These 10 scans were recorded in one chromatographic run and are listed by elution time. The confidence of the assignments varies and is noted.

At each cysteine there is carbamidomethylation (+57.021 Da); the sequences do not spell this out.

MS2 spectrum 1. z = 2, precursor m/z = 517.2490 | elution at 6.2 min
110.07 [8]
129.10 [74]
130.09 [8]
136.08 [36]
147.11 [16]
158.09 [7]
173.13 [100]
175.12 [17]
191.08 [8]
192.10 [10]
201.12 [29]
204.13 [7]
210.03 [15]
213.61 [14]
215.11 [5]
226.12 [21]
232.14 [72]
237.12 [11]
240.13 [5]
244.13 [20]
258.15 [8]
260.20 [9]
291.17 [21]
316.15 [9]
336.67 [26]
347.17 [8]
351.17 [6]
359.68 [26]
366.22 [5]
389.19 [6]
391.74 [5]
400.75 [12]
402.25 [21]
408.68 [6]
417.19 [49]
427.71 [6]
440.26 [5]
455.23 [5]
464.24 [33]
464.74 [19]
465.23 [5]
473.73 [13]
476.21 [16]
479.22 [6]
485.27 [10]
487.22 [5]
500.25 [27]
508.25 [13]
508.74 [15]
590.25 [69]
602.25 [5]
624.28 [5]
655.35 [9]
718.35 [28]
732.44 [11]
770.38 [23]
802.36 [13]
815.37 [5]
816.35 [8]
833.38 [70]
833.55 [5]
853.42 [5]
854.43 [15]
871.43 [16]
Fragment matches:
175.12 y1 +R
232.14 y2 +G
347.17 y3 +D
476.21 y4 +E
590.25 y5 +N
718.35 y6 +K
359.68 y6^2
833.38 y7 +D
417.19 y7^2
473.73 y8^2 +L
201.12 b2 +SL
316.15 b3 +D
802.36 b7
158.09 y1-17
215.11 y2-17
351.17 y6-17^2
815.37 y7-18
816.35 y7-17
408.68 y7-17^2
173.13 a2
508.25 precursor-18^2
508.74 precursor-17^2
244.13 int(DK)
487.22 int(DKNE)
Candidate: SLDKNEDGR (99%)
Calculated mass: 1032.4836 Da
Order not shown by the fragments: none

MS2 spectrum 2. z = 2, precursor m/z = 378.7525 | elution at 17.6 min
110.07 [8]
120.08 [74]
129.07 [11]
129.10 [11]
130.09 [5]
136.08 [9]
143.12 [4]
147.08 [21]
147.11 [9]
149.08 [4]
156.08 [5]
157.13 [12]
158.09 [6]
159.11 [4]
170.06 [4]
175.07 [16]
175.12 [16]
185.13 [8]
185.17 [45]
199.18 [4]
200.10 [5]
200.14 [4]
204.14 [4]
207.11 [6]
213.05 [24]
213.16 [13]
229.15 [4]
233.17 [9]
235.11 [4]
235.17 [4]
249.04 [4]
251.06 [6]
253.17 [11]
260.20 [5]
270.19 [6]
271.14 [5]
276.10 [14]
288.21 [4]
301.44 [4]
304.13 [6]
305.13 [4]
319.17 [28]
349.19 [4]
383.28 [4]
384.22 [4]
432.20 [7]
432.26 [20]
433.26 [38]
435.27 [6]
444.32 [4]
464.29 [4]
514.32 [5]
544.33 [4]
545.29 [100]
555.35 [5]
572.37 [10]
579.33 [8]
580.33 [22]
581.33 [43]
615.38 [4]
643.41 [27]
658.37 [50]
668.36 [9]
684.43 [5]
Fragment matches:
147.11 y1 +K
260.20 y2 +L
444.32 y4 +AL
572.37 y5 +Q
643.41 y6 +A
185.13 b2 +IA
384.22 b4 +QA
129.10 y1-18
130.09 y1-17
555.35 y5-17
157.13 a2
Candidate: IAQALLK (70%); alternatively LAQALLK (10%); alternatively LAQALIK (10%)
Mass alone cannot separate the I and L versions.

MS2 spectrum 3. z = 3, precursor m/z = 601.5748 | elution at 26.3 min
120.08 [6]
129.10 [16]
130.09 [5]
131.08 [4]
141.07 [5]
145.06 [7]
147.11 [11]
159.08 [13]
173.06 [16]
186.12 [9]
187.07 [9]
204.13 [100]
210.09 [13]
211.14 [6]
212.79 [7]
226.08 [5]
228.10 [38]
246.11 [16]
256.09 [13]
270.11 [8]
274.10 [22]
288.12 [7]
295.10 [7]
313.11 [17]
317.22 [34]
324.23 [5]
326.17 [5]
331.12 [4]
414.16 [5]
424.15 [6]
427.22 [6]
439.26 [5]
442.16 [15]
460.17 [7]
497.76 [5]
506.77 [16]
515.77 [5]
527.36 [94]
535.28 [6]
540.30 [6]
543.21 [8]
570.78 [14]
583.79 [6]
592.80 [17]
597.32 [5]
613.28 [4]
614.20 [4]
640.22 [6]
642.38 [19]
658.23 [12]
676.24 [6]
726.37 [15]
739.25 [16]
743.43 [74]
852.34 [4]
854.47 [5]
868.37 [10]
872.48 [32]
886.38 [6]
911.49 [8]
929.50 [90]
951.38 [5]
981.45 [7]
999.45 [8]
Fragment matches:
739.25 y5
852.34 y6 +I
951.38 b7
120.08 imm. F
Candidate: NRPCEM(ox)FICECDR (60%)

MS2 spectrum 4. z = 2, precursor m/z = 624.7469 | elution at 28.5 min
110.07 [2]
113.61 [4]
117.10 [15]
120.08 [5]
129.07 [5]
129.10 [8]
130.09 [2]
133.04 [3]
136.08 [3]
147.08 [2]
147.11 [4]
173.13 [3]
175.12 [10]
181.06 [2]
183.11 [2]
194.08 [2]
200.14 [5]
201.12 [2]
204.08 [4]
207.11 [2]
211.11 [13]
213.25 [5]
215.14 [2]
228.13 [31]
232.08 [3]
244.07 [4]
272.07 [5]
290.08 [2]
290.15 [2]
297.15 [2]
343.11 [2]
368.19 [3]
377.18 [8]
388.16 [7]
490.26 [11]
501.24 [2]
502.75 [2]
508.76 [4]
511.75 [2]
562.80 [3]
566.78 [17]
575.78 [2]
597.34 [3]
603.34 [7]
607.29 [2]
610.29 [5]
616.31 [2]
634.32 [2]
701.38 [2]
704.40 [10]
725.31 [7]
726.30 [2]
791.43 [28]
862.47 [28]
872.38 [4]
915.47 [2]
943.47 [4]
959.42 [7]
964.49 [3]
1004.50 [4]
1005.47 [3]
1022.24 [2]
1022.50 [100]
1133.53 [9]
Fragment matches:
147.11 y1 +K
610.29 y5
725.31 y6 +D
872.38 y7 +F
959.42 y8 +S
290.08 b2 +EC
129.10 y1-18
130.09 y1-17
272.07 b2-18
120.08 imm. F
133.04 imm. C(cam)
Candidate: ECSFDSDNFK (90%)
Calculated mass: 1247.4765 Da
Order not shown by the fragments: E1-C2, S6-F9

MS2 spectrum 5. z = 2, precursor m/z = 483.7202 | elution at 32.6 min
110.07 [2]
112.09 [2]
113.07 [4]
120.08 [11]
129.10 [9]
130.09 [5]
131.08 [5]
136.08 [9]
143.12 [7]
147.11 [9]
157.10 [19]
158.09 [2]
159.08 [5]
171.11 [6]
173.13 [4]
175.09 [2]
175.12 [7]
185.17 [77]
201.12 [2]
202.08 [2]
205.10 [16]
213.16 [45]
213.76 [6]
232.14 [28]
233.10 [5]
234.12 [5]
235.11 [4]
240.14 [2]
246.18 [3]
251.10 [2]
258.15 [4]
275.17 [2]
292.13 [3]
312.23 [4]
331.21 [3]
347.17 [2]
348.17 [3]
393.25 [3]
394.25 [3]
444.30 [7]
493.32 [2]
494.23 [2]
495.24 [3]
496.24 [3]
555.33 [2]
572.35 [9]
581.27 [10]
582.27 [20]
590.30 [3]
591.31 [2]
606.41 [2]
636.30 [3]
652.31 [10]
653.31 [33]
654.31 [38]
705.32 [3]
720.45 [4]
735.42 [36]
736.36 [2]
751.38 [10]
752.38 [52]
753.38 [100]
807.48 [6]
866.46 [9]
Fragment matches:
147.11 y1 +K
275.17 y2 +Q
590.30 y4 +WE
705.32 y5 +D
129.10 y1-18
130.09 y1-17
258.15 y2-17
234.12 a2
120.08 imm. F
Candidate: NFDWEQK (90%)
Calculated mass: 965.4243 Da
Order not shown by the fragments: N1-F2, W4-E5
Another precursor seems to contribute: VIVASFDGR (2+), giving y1 175.12, b2 213.16, y2 232.14, b3 312.23, y3 347.17, y4 494.23, y5 581.27, y6 652.31, y7 751.38

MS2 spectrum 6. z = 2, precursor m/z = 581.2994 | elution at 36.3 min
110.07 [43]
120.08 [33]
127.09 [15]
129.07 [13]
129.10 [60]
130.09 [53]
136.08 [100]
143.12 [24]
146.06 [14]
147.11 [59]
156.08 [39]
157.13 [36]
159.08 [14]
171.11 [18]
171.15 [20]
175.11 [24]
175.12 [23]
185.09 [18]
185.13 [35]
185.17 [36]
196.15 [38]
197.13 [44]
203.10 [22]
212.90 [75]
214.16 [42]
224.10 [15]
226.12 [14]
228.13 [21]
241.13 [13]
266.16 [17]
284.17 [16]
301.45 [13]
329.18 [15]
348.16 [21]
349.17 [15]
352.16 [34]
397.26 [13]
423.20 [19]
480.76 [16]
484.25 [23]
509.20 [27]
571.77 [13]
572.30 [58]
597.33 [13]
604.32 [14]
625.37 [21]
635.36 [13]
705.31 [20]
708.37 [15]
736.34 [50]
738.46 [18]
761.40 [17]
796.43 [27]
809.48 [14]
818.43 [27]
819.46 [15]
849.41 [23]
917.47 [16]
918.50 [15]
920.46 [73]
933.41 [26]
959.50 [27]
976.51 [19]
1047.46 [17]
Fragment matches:
147.11 y1 +K
349.17 y3 +SD
509.20 y4 +C
736.34 y6 +NL
849.41 y7 +L
920.46 y8 +A
129.10 y1-18
130.09 y1-17
214.16 a2
572.30 precursor-18^2
Candidate: QIALNLCSDK (99%)
Calculated mass: 1160.5860 Da
Order not shown by the fragments: Q1-I2, N5-L6, S8-D9

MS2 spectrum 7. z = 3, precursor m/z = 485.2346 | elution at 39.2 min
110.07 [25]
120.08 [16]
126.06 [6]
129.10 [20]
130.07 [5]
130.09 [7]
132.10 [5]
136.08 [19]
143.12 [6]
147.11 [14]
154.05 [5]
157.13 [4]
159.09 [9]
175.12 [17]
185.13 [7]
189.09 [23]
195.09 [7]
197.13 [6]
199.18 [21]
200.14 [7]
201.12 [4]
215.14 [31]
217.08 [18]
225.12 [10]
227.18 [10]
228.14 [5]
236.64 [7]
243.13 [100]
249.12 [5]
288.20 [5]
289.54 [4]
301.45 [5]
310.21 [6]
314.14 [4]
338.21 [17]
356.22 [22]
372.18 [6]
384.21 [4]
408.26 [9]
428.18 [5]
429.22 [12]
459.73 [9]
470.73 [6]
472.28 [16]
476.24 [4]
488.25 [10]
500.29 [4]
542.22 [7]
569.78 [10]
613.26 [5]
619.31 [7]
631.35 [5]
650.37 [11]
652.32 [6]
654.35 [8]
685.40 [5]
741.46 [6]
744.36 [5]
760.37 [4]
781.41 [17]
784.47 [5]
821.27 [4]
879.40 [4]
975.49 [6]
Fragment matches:
175.12 y1 +R
288.20 y2 +I
650.37 y5 +QAY
781.41 y6 +M
459.73 y7^2 +H
975.49 y8 +G
488.25 y8^2
569.78 y9^2 +Y
619.31 y10^2 +V
217.08 b2 +SE
189.09 a2
110.07 imm. H
136.08 imm. Y
Candidate: SEVYGHMQAYIR (99%)
Calculated mass: 1452.6820 Da
Order not shown by the fragments: S1-E2, Q8-Y10

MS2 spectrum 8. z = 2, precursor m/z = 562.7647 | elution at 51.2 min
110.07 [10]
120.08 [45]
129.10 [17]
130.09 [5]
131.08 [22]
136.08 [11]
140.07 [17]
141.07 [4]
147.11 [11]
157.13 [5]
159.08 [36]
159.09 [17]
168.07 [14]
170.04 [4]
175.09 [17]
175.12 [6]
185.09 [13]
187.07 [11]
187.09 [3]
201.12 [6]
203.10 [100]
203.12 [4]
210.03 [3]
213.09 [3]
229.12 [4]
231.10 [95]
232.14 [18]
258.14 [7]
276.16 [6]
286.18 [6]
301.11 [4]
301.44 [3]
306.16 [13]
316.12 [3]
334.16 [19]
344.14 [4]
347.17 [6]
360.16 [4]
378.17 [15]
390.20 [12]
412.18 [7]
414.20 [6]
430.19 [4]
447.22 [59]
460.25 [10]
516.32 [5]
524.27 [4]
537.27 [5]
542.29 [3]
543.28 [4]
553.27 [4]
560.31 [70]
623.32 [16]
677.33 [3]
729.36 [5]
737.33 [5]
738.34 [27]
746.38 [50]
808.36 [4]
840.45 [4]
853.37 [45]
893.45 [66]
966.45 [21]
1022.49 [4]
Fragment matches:
175.12 y1 +R
232.14 y2 +G
347.17 y3 +D
460.25 y4 +L
623.32 y5 +Y
738.34 y6 +D
853.37 y7 +D
966.45 y8 +L
159.08 b2 +SA
141.07 b2-18
131.08 a2
344.14 int(LDD)
136.08 imm. Y
Candidate: SALDDYLDGR (99%)
Calculated mass: 1123.5146 Da
Order not shown by the fragments: S1-A2
Another precursor seems to contribute: TEFWLGNEK (2+), giving y1 147.11, b2 231.10, y2 276.16, b3 378.17, y3 390.20, y4 447.22, y5 560.31, b5 677.33, y6 746.38, y7 893.45, y8 1022.49

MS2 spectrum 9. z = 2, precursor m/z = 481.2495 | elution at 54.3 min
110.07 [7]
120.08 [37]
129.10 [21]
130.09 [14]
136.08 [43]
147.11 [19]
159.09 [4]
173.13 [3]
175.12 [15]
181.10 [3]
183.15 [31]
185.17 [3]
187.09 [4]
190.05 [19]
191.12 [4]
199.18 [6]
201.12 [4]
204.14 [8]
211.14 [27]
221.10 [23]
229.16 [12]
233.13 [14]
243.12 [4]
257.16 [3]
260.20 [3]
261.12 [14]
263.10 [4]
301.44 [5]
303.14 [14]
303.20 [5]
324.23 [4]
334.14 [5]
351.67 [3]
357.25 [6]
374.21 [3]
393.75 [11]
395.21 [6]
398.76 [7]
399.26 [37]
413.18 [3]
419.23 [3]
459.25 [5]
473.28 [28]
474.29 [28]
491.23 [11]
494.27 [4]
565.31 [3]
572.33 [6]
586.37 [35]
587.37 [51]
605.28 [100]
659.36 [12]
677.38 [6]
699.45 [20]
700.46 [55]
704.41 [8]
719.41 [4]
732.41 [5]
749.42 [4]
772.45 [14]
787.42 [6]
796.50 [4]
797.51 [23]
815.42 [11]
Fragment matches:
175.12 y1 +R
459.25 y3 +FH
572.33 y4 +L
659.36 y5 +S
772.45 y6 +L
190.05 b1 +(ac)-M(ox)
303.14 b2 +L
110.07 imm. H
120.08 imm. F
Candidate: (ac)-M(ox)LSLFHR (90%)
Calculated mass: 960.4851 Da
Order not shown by the fragments: F5-H6
Another precursor seems to contribute: YPLIGQLR (2+), giving b2 261.12, b3 374.21, y4 473.28, y5 586.37, y6 699.45, y7 796.50

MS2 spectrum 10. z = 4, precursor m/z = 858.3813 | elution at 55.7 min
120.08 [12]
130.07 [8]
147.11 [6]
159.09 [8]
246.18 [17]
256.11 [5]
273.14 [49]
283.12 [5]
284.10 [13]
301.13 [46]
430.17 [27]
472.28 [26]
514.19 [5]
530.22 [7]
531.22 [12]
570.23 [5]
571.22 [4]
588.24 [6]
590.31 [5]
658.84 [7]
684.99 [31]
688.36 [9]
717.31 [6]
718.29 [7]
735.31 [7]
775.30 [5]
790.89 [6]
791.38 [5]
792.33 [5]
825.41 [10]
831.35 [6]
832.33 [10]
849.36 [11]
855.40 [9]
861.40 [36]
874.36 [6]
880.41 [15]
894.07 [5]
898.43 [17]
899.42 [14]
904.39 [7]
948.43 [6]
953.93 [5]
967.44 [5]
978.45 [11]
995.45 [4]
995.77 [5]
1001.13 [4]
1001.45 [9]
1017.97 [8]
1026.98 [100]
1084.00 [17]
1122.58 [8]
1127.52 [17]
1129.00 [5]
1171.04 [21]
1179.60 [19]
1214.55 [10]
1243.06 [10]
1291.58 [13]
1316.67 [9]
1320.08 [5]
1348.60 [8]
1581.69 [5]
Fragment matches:
147.11 y1 +K
246.18 y2 +V
472.28 y4 +PE
688.36 y6 +SE
825.41 y7 +H
1122.58 y10 +PSI
1179.60 y11 +G
590.31 y11^2
1316.67 y12 +H
658.84 y12^2
790.89 y14^2 +TY
898.43 y16^2 +SQ
978.45 y17^2 +C
1026.98 y18^2 +P
684.99 y18^3
1084.00 y19^2 +N
1127.52 y20^2 +S
1171.04 y21^2 +S
1214.55 y22^2 +S
1243.06 y23^2 +G
1291.58 y24^2 +P
861.40 y24^3
1320.08 y25^2 +G
880.41 y25^3
1348.60 y26^2 +G
899.42 y26^3
948.43 y27^3 +F
967.44 y28^3 +G
1001.13 y29^3 +T
301.13 b2 +NW
430.17 b3 +E
531.22 b4 +T
588.24 b5 +G
735.31 b6 +F
792.33 b7 +G
849.36 b8 +G
1017.97 y18-18^2
283.12 b2-18
284.10 b2-17
514.19 b4-17
570.23 b5-18
571.22 b5-17
717.31 b6-18
718.29 b6-17
775.30 b7-17
831.35 b8-18
832.33 b8-17
273.14 a2
530.22 int(PGSSSN)
120.08 imm. F
159.09 imm. W
Candidate: NWETGFGGPGSSSNPCSQTYHGPSIHSEPEVK (99%)
Calculated mass: 3429.4956 Da
Order not shown by the fragments: N1-W2, S17-Q18, T19-Y20, P23-I25, S27-E28, P29-E30

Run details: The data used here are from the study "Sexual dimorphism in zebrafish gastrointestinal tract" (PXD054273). organism=Danio rerio. Recorded for this sample: material: gastrointestinal tract. Digestion of the proteins employed trypsin. MS/MS on Q Exactive HF, fragmentation by HCD.